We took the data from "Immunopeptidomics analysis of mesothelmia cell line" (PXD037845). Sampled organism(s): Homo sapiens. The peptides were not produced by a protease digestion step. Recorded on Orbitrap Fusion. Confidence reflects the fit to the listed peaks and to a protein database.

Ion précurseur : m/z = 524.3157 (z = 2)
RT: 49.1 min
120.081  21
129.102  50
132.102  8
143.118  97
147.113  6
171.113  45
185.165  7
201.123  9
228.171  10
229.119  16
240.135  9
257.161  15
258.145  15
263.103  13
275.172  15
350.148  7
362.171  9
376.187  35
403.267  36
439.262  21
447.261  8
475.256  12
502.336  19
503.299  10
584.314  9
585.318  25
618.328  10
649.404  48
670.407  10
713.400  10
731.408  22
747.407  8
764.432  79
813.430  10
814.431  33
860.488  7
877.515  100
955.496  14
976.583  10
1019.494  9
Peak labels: 120.081 [immonium F], 129.102 [y1-H2O], 143.118 [a2], 147.113 [y1], 171.113 [b2], 201.123 [int(LD-CO)], 228.171 [int(VK)], 229.119 [int(LD)], 257.161 [y2-H2O], 258.145 [y2-NH3], 263.103 [int(DF)], 275.172 [y2], 362.171 [int(DFV)], 376.187 [int(LDF)], 403.267 [y3], 439.262 [y7++], 475.256 [int(VLDF)], 502.336 [y4], 503.299 [int(FVKQ)], 649.404 [y5], 747.407 [y6-NH3], 764.432 [y6], 860.488 [y7-NH3], 877.515 [y7], 976.583 [y8]
Leading candidate: AVLDFVKQK (confidence 0.99)
Modifications: none; Molecular formula: C49H82N12O13; Precursor mass error: +4.2 ppm; Share of listed intensity explained: 79%; Bonds covered: 8 of 8; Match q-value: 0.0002; Source protein: DISP complex protein LRCH3 (LRCH3, Q96II8); Position in protein: 504-512; Organism: Homo sapiens; Stretches of unproven order: none